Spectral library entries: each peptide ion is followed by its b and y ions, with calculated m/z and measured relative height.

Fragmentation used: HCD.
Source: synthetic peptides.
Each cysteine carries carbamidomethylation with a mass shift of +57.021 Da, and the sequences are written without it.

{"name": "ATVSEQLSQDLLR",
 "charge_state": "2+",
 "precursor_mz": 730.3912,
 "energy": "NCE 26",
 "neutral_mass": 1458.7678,
 "mz": [173.0921, 175.1190, 272.1605, 288.2030, 359.1925, 401.2871, 422.7480, 486.7773, 488.2351, 516.3140, 551.2986, 594.8146, 616.2937, 644.3726, 694.8726, 729.3777, 731.4046, 816.4098, 844.4887, 944.4683, 972.5472, 1059.4952, 1101.5898, 1172.5793, 1188.6219, 1287.6903],
 "intensity": [15.5, 17.0, 5.1, 12.8, 11.5, 11.7, 0.8, 3.6, 6.8, 18.6, 2.7, 7.2, 10.0, 32.1, 2.9, 13.0, 100.0, 2.3, 64.7, 2.3, 56.3, 2.7, 34.8, 3.3, 75.8, 11.0],
 "ion": ["b2", "y1", "b3", "y2", "b4", "y3", "y7^2+", "y8^2+", "b5", "y4", "y9^2+", "y10^2+", "b6", "y5", "y12^2+", "b7", "y6", "b8", "y7", "b9", "y8", "b10", "y9", "b11", "y10", "y11"]}

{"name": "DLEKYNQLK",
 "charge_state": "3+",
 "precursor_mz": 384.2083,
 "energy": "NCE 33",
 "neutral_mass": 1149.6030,
 "mz": [147.1128, 229.1183, 260.1969, 388.2554, 397.2320, 461.7533, 502.2984, 665.3617, 793.4567],
 "intensity": [100.0, 13.2, 24.2, 5.9, 15.2, 7.2, 26.4, 52.4, 4.7],
 "ion": ["y1", "b2", "y2", "y3", "y6^2+", "y7^2+", "y4", "y5", "y6"]}

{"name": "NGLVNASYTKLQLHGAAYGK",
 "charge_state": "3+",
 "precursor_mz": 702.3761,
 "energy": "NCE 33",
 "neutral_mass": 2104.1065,
 "mz": [147.1128, 172.0717, 204.1343, 285.1557, 367.1976, 438.2347, 566.2933, 593.3406, 643.8644, 703.3522, 768.9121, 816.4363, 834.4468, 861.4521, 910.9863, 944.4948, 1057.5789],
 "intensity": [20.2, 24.7, 13.2, 54.9, 11.0, 5.0, 15.4, 3.6, 4.6, 100.0, 7.1, 12.7, 6.6, 26.0, 20.7, 5.8, 12.8],
 "ion": ["y1", "b2", "y2", "b3", "y3", "y4", "y6", "y11^2+", "y12^2+", "y7", "y14^2+", "y8", "b16^2+", "y16^2+", "y17^2+", "y9", "y10"]}

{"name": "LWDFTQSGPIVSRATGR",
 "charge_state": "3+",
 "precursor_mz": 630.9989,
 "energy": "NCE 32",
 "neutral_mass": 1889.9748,
 "mz": [175.1190, 300.1707, 324.1828, 333.1881, 373.7170, 404.2252, 415.1976, 478.7854, 507.2962, 550.8122, 562.2660, 614.8415, 647.3583, 663.3137, 665.3653, 738.8995, 791.3723, 796.4130, 889.4526, 956.5636, 1013.5851],
 "intensity": [5.0, 13.5, 0.8, 1.0, 1.1, 1.2, 11.5, 2.8, 10.4, 20.0, 0.5, 20.7, 1.3, 0.7, 44.7, 43.8, 0.6, 100.0, 12.6, 0.5, 0.6],
 "ion": ["y1", "b2", "y6^2+", "y3", "y7^2+", "y4", "b3", "y9^2+", "y10^2+", "y11^2+", "b4", "y12^2+", "y6", "b5", "y13^2+", "y14^2+", "b6", "y15^2+", "y16^2+", "y9", "y10"]}

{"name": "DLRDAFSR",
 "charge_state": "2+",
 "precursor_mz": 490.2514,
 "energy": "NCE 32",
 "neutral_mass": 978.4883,
 "mz": [175.1190, 229.1183, 262.1510, 376.1959, 385.2194, 409.2194, 432.7379, 480.2565, 500.2463, 571.2834, 595.2834, 718.3519, 805.3839],
 "intensity": [7.9, 4.3, 1.1, 2.0, 2.7, 1.8, 100.0, 9.2, 4.3, 2.4, 9.7, 4.8, 3.2],
 "ion": ["y1", "b2", "y2", "y6^2+", "b3", "y3", "y7^2+", "y4", "b4", "b5", "y5", "b6", "b7"]}

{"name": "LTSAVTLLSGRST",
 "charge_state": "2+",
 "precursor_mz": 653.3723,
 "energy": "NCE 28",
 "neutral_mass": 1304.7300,
 "mz": [120.0655, 207.0975, 215.1390, 302.1711, 310.6718, 363.1987, 373.2082, 417.7376, 420.2201, 467.2718, 472.2766, 502.7904, 507.2521, 546.3064, 550.3271, 573.3243, 593.8431, 596.8303, 620.3362, 686.4083, 733.4203, 799.4924, 834.4680, 886.5244, 933.5364, 943.5459, 1004.5735, 1091.6055, 1099.6470, 1186.6790, 1192.6532],
 "intensity": [1.7, 6.2, 51.8, 6.7, 0.2, 6.1, 35.2, 1.4, 52.2, 1.8, 28.8, 0.2, 91.1, 1.4, 3.4, 10.7, 2.1, 1.2, 83.2, 8.3, 37.6, 3.4, 100.0, 1.7, 28.6, 0.2, 10.1, 35.3, 2.9, 0.4, 5.8],
 "ion": ["y1", "y2", "b2", "b3", "y6^2+", "y3", "b4", "y8^2+", "y4", "y9^2+", "b5", "y10^2+", "y5", "y11^2+", "b11^2+", "b6", "b12^2+", "y12^2+", "y6", "b7", "y7", "b8", "y8", "b9", "y9", "b10", "y10", "y11", "b11", "b12", "y12"]}

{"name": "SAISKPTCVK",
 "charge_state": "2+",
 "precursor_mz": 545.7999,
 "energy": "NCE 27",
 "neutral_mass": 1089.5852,
 "mz": [147.1128, 159.0764, 246.1812, 272.1605, 359.1925, 366.7073, 406.2119, 410.2233, 423.2129, 466.7653, 472.7471, 487.2875, 502.2839, 507.2596, 604.3123, 685.3879, 732.4073, 819.4393, 845.4186, 932.5234, 944.4870],
 "intensity": [14.6, 19.1, 4.9, 21.7, 19.9, 5.3, 3.4, 20.7, 2.0, 77.2, 0.5, 4.1, 15.5, 3.1, 100.0, 0.8, 19.9, 67.4, 5.6, 13.6, 7.7],
 "ion": ["y1", "b2", "y2", "b3", "b4", "y6^2+", "y3", "y7^2+", "b8^2+", "y8^2+", "b9^2+", "b5", "y9^2+", "y4", "y5", "b7", "y6", "y7", "b8", "y8", "b9"]}

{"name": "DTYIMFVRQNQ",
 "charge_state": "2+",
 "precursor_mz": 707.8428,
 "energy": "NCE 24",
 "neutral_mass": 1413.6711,
 "mz": [147.0764, 217.0819, 261.1194, 380.1452, 389.1779, 461.7318, 493.2293, 518.2739, 545.2791, 577.7868, 599.8055, 624.2698, 634.8082, 644.3475, 771.3382, 791.4158, 870.4066, 922.4564, 1026.5077, 1035.5404, 1154.5663, 1198.6038, 1268.6093],
 "intensity": [16.1, 7.9, 10.8, 57.2, 6.4, 2.8, 54.2, 4.6, 49.5, 0.8, 11.6, 18.4, 2.9, 34.3, 13.3, 69.4, 7.8, 100.0, 11.0, 24.2, 9.1, 4.0, 7.2],
 "ion": ["y1", "b2", "y2", "b3", "y3", "y7^2+", "b4", "y8^2+", "y4", "b9^2+", "y9^2+", "b5", "b10^2+", "y5", "b6", "y6", "b7", "y7", "b8", "y8", "b9", "y9", "b10"]}

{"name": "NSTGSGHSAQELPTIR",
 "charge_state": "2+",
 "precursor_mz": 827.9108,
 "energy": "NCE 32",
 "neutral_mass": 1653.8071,
 "mz": [175.1190, 202.0822, 288.2030, 303.1299, 389.2507, 486.3035, 528.7207, 576.3120, 599.3875, 604.8228, 641.2638, 648.3387, 676.8495, 727.3734, 728.2958, 728.4301, 770.8893, 799.3329, 856.4887, 927.5258, 1014.5579, 1056.4341, 1151.6167, 1169.5182, 1208.6382, 1295.6703, 1352.6917, 1367.6187, 1453.7394, 1480.7026],
 "intensity": [27.1, 13.0, 3.5, 3.8, 4.8, 86.4, 1.9, 24.5, 38.5, 7.1, 24.6, 9.3, 24.2, 40.6, 14.5, 24.3, 24.3, 7.2, 28.2, 47.0, 100.0, 15.1, 22.3, 23.8, 27.1, 12.3, 27.9, 1.9, 7.6, 2.1],
 "ion": ["y1", "b2", "y2", "b3", "y3", "y4", "b11^2+", "y10^2+", "y5", "y11^2+", "b7", "y12^2+", "y13^2+", "y14^2+", "b8", "y6", "y15^2+", "b9", "y7", "y8", "y9", "b11", "y10", "b12", "y11", "y12", "y13", "b14", "y14", "b15"]}